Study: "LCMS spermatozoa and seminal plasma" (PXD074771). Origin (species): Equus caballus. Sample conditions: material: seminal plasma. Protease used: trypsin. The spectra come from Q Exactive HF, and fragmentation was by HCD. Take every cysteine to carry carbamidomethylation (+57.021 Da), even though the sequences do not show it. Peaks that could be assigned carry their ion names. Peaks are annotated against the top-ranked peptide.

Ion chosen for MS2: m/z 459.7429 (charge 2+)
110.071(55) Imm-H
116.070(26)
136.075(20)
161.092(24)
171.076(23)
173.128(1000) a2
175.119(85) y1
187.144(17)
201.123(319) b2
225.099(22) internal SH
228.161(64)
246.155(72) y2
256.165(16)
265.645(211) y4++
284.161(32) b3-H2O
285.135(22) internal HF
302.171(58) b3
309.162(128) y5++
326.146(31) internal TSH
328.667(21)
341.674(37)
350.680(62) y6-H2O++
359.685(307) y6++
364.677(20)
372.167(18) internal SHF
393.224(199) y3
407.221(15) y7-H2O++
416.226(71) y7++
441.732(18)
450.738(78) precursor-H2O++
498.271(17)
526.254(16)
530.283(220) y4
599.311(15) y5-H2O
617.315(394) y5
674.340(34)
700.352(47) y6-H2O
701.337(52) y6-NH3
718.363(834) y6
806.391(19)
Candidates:
1) SLTSHFAR, confident
Mods: none
Formula: C40H63N13O12
Precursor mass error: -0.7 ppm
Cleavages seen: 7 of 7
From protein: Hexosyltransferase (B3GNT2, F6XBJ7)
Residues: 150-157
Organism: Equus caballus
Order not fixed by the main ion series: none